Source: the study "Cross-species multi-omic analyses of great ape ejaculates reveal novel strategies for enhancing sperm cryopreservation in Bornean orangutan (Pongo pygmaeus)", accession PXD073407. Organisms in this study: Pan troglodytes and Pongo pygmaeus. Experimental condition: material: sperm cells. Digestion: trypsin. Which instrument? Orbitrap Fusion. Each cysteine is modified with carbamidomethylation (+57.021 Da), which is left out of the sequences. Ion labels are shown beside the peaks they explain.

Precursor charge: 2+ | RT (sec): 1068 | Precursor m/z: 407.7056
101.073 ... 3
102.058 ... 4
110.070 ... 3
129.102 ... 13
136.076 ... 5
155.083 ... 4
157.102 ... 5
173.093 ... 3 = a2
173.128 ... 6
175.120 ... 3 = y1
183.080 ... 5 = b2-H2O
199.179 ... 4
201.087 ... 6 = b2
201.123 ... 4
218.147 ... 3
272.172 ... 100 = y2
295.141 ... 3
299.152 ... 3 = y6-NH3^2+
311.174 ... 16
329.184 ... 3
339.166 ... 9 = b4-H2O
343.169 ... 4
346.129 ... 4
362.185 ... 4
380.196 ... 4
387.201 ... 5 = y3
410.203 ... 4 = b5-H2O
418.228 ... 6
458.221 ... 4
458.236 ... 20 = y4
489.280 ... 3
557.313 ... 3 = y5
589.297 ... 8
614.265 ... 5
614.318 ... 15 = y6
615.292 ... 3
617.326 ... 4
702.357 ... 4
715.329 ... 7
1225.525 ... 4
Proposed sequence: EAGVADPR
Confidence: confident, 99%
Theoretical neutral mass: 813.3981 Da
Mass error: -1.8 ppm
Matched intensity: 56%
Bond coverage: 6 of 7
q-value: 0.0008
Observed mass: 813.397 Da